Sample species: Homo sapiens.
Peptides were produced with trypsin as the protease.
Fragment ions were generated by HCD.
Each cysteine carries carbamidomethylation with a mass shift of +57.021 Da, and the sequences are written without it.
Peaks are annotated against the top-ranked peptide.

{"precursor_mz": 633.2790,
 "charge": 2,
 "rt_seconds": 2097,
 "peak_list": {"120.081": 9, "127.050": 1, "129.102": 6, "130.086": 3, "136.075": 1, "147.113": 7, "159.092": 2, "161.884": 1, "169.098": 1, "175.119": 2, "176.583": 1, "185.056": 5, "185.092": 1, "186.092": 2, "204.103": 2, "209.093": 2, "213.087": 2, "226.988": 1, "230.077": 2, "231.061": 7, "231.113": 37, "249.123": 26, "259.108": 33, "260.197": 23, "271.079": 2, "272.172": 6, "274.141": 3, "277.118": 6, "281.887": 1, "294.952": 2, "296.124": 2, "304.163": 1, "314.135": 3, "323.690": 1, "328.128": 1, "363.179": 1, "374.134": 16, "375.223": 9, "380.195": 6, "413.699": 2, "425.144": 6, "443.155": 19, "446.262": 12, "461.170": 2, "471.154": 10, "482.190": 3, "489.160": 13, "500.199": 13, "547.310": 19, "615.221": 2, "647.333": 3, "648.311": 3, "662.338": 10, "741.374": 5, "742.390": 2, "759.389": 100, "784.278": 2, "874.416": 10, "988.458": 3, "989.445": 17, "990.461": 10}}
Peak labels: 147.11 is y1 +K, 260.20 is y2 +L, 375.22 is y3 +D, 446.26 is y4 +A, 547.31 is y5 +T, 662.34 is y6 +D, 759.39 is y7 +P, 380.20 is y7²⁺, 874.42 is y8 +N(+0.98), 989.45 is y9 +D, 277.12 is b2 +EF, 129.10 is y1-H2O, 130.09 is y1-NH3, 741.37 is y7-H2O, 259.11 is b2-H2O, 374.13 is b3-H2O, 489.16 is b4-H2O, 249.12 is a2, 185.09 is internal-N(+0.98)P-CO, 213.09 is internal-N(+0.98)P, 231.06 is internal-DN(+0.98), 296.12 is internal-PDT-H2O, 314.14 is internal-PDT, 500.20 is internal-PDTAD, 120.08 is imm. F
Interpretation: EFDN(+0.98)PDTADLK (99%)
Modifications: deamidation on N4 | Chemical formula: C54H80N12O23 | Backbone bonds with an ion: 9 of 10 | Protein match: RCC1 and BTB domain-containing protein 2 (RCBTB2, O95199) | Location: 387-397 | Species: Homo sapiens | Observed mass: 1264.543 Da | Residues the ladder does not order: E1-F2